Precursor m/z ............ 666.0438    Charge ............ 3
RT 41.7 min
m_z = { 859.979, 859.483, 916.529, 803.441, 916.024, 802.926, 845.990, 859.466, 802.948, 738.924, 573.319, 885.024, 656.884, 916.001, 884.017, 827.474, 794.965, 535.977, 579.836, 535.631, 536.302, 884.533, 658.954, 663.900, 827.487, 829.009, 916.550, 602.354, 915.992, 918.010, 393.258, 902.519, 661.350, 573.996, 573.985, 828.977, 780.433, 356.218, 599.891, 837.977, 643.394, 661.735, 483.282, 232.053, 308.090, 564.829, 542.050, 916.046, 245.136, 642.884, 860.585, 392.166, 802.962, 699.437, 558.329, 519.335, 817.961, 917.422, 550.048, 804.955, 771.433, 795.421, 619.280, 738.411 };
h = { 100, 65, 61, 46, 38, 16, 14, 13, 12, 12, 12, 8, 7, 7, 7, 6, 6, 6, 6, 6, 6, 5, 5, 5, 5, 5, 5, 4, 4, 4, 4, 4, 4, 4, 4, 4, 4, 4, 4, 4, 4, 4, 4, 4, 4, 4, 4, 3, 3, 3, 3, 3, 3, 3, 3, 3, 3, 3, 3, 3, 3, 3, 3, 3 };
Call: MLM[Oxidation]PKKNRIAIYELLF
Confidence: 0.75
Runners-up: M[Oxidation]LMPKKNRIAIYELLF (confidence 0.25)
The fragments leave the site open.
Marked peaks for the leading candidate: b2 = 245.136 | internal-ELL = 356.218 | b3 = 392.166 | b9^2 = 564.829 | b11^2 = 656.884 | b12^2 = 738.411 | b13^2 = 802.926 | b7 = 859.466 | b14^2 = 859.483 | b14^2+i = 859.979 | b15^2 = 916.024 | b15^2+i = 916.529

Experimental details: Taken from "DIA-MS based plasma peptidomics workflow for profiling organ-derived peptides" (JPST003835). The biological material was derived from Mus musculus. The sample: material: liver; extract: endogenous peptide extract. Measurement was carried out with no protease digestion. Mass spectrometer: timsTOF HT.